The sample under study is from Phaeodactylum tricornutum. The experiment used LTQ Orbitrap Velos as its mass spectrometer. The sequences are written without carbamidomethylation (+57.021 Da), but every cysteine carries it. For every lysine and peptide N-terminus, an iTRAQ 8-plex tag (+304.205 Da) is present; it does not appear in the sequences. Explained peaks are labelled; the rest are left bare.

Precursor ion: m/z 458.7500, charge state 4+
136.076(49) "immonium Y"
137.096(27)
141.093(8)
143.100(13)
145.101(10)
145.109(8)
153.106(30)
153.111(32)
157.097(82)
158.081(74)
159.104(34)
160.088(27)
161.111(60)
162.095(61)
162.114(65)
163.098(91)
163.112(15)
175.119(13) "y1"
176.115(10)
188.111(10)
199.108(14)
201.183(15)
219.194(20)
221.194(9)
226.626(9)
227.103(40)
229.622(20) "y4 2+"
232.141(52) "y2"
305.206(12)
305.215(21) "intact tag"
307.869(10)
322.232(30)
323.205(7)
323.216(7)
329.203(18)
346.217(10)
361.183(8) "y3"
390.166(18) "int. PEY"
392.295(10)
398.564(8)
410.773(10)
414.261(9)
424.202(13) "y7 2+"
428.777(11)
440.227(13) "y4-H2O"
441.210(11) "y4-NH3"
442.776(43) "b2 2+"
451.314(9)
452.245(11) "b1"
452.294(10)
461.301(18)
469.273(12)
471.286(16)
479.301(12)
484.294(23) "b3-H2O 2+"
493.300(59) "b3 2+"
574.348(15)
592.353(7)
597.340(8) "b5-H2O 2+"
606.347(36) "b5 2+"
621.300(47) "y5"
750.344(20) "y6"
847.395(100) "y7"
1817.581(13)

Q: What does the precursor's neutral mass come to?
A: Neutral mass = 4 × (m/z − 1.00728) = 1830.971 Da.

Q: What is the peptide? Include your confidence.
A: M[+15.9949]KTPEYPEGR [99%]

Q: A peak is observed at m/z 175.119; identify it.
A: The ion y1 gives the peak at m/z 175.119; it corresponds to the last residue (R), charge 1+.

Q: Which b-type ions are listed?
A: b1, b2, b3 and b5.

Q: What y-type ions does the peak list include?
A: y1, y2, y3, y4, y5, y6 and y7.